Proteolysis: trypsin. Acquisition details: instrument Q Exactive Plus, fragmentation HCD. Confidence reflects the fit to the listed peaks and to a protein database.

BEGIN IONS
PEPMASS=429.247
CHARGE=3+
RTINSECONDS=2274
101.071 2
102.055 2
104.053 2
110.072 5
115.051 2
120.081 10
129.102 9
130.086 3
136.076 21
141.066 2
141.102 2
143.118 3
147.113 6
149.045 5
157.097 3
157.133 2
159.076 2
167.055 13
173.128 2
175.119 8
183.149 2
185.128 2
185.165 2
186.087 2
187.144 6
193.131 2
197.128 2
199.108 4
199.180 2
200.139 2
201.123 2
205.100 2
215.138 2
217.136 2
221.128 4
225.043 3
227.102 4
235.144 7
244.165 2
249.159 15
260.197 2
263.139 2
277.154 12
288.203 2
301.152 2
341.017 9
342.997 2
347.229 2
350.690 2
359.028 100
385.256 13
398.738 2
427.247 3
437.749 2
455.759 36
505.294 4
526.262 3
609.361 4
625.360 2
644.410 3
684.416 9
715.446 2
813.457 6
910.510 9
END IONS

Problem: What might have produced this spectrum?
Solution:
* IYVPEGK(gg)PLR (confident, 99%)

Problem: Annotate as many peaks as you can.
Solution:
175.119	y1
288.203	y2
385.256	y3
193.131	y3^2
684.416	y5
813.457	y6
910.510	y7
455.759	y7^2
505.294	y8^2
277.154	b2
249.159	a2
526.262	int PEGK(gg)
102.055	E immonium
136.076	Y immonium

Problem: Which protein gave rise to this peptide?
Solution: Pyruvate decarboxylase 2 (PDC2, Q9FFT4), residues 393 to 402; it is shared, with other genes numbering 2.

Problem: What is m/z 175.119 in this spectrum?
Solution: The signal at m/z 175.119 corresponds to y1, namely the last residue (R), charge 1+.

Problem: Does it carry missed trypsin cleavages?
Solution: It has none.